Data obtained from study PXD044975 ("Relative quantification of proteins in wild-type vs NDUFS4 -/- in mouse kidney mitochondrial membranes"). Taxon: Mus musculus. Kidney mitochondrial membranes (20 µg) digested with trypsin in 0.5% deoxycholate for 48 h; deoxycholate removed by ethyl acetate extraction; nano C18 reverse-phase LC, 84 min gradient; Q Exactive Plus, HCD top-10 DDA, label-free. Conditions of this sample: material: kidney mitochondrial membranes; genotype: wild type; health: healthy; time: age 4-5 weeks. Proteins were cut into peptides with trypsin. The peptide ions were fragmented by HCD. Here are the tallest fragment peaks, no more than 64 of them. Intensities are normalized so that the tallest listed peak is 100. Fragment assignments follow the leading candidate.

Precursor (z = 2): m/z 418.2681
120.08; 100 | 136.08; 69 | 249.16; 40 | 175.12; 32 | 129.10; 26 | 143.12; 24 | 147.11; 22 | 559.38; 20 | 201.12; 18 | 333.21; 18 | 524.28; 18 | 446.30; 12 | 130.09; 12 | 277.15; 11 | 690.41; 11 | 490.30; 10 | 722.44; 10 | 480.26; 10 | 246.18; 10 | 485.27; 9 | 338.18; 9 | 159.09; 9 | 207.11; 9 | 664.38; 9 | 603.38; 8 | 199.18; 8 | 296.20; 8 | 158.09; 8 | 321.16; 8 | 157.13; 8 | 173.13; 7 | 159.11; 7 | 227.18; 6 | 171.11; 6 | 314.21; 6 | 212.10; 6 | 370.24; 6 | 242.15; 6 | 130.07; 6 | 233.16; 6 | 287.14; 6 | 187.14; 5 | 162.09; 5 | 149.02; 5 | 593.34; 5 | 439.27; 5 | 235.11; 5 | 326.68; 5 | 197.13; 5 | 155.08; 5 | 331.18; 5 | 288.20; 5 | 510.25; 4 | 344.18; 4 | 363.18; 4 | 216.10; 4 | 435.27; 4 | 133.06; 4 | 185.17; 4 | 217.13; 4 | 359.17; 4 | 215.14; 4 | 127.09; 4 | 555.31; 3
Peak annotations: 147.11 is y1 +K, 246.18 is y2 +V, 333.21 is y3 +S, 446.30 is y4 +I, 559.38 is y5 +I, 722.44 is y6 +Y, 277.15 is b2 +LY, 129.10 is y1-H2O, 130.09 is y1-NH3, 215.14 is y4-NH3^2, 249.16 is a2, 296.20 is IIS-H2O internal, 314.21 is IIS internal, 136.08 is Imm-Y
Best hit: LYIISVK
Confidence: weak
Not ruled out: IYILSVK (weak)
Leucine and isoleucine cannot be told apart here.